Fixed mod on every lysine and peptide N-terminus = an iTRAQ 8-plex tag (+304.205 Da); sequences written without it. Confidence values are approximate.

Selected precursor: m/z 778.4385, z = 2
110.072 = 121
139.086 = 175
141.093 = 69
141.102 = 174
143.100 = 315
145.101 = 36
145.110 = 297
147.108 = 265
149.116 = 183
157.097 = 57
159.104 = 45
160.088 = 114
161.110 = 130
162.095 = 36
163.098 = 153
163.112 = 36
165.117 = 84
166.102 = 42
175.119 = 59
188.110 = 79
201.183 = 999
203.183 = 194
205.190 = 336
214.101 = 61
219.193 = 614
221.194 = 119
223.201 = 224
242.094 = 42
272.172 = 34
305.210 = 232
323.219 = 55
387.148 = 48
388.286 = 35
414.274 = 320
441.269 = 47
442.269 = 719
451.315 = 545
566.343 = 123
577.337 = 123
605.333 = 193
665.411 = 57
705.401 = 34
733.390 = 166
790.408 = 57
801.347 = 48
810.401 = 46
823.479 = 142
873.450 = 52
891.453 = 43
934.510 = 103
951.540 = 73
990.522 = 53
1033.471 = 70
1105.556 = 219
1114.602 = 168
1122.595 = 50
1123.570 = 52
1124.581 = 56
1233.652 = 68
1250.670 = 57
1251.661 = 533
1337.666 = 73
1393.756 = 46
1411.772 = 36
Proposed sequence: HYQGTVDK
Conf.: 99%
Other contenders: none found
Chemical formula: C55[13C]14H110N18[15N]2O20
Precursor mass error: +0.6 ppm
Explained intensity: 36%
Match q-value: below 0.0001
Observed mass: 1554.862 Da
Fragment ions:
mz,ion
110.072,imm(H)
305.210,whole tag
414.274,a(1)
442.269,b(1)
451.315,y(1)
566.343,y(2)
577.337,a(2)
605.333,b(2)
665.411,y(3)
705.401,a(3)
733.390,b(3)
790.408,b(4)
823.479,y(5)
873.450,b(5)-18
891.453,b(5)
934.510,y(6)-17
951.540,y(6)
990.522,b(6)
1105.556,b(7)
1114.602,y(7)

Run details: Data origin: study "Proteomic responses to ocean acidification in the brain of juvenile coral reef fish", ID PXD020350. The biological material was derived from Acanthochromis polyacanthus. Conditions of this sample: material: whole brain; time: juvenile, 5 weeks old; extract: protein, tryptic peptides, SCX fractionated; mixed channels: control and elevated CO2 (short-term, long-term, inter-generational) for sensitive and tolerant parental phenotypes. Enzyme: trypsin. The peptides were measured on Q Exactive HF.